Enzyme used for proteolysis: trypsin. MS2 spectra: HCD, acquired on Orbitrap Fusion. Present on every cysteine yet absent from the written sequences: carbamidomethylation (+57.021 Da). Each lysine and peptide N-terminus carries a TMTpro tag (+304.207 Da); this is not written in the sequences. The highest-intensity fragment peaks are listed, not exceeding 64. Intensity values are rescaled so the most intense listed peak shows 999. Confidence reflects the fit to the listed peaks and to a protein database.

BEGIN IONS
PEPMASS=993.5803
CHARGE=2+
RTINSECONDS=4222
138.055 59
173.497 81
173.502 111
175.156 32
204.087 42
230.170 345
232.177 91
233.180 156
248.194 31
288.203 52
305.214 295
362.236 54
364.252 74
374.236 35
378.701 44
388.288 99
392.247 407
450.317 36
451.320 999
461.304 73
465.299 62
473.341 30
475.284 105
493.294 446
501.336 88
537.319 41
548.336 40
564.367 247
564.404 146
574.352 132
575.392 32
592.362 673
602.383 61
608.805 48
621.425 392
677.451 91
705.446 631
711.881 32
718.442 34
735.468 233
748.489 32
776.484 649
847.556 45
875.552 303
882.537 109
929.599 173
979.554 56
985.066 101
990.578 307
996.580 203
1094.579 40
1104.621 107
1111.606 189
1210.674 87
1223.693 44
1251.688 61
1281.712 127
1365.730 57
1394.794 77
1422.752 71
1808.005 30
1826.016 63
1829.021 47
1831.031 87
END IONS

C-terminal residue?
K, lysine.

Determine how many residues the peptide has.
13 amino acid residues.

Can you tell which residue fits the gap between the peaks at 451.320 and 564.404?
Spacing 113.084 -> leucine or isoleucine (L/I), residue mass 113.084.

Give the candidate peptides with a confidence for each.
STVLAVDNFNGIK
How sure: 0.99

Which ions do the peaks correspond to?
y1 at 451.320, y2 at 564.404, y3 at 621.425, y4 at 735.468, y5 at 882.537, y6 at 996.580, y7 at 1111.606, y8 at 1210.674, y9 at 1281.712, y10 at 1394.794, b1 at 392.247, b2 at 493.294, b3 at 592.362, b4 at 705.446, b5 at 776.484, b6 at 875.552, b7 at 990.578, b8 at 1104.621, b9 at 1251.688, b10 at 1365.730, b11 at 1422.752, y4-NH3 at 718.442, y6-NH3 at 979.554, y7-NH3 at 1094.579, b2-H2O at 475.284, b3-H2O at 574.352, a1 at 364.252, a2 at 465.299, a3 at 564.367, a4 at 677.451, a5 at 748.489, a6 at 847.556, a9 at 1223.693, parent-NH3++ at 985.066, whole tag at 305.214

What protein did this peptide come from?
RNA-binding motif protein, X-linked 2 (Rbmx2, B0BN49), residues 89 to 101.

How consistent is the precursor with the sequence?
m/z (calc) = 993.5794; error = +0.9 ppm.

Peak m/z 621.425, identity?
What appears at m/z 621.425 is y3, namely the last 3 residues (GIK), charge 1+.